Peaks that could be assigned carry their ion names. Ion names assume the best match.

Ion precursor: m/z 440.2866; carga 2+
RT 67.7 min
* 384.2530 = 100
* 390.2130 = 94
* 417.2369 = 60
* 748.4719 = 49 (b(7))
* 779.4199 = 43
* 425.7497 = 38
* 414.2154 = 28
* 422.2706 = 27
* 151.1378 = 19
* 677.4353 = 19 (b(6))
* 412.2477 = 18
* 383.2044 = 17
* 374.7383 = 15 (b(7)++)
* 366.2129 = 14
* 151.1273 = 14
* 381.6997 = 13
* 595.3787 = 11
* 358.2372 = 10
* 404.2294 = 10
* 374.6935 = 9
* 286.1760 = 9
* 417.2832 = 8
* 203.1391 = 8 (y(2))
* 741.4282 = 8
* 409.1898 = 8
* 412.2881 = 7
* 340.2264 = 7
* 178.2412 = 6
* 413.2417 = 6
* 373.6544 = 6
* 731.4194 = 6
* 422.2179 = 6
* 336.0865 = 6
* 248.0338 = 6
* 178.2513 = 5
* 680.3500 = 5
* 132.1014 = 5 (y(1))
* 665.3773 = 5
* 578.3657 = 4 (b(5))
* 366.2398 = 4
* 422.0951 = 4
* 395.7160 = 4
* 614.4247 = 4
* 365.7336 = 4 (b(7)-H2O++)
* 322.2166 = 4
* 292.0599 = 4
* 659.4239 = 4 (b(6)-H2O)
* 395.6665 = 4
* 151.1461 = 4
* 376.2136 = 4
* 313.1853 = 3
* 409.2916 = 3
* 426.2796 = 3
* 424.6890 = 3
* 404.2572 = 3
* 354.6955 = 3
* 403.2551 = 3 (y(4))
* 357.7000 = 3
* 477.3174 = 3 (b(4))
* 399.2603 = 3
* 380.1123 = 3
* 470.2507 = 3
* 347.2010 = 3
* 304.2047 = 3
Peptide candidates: {"LHLLTVAL": "high"}
Modified residues: none | Chemical formula: C42H74N10O10 | Monoisotopic mass: 878.5589 Da | Precursor error: -0.3 ppm | Share of listed intensity explained: 14% | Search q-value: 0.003 | From protein: Golgi-specific brefeldin A-resistance guanine nucleotide exchange factor 1 (GBF1, Q92538) | Residues: 432-439 | Protein's organism: Homo sapiens | Neutral mass: 878.559 Da

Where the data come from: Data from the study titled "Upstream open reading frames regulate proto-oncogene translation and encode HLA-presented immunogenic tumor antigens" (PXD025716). Origin (species): Homo sapiens. Sample conditions: material: CD34-enriched hematopoietic progenitor cells from mobilized blood; clinical group: benign (no hematological malignancy); extract: HLA class I peptides (W6/32 immunoaffinity); method: nano-LC-MS/MS, Orbitrap Fusion Lumos, CID, positive. No protease was used to prepare these peptides. Fragmented by CID.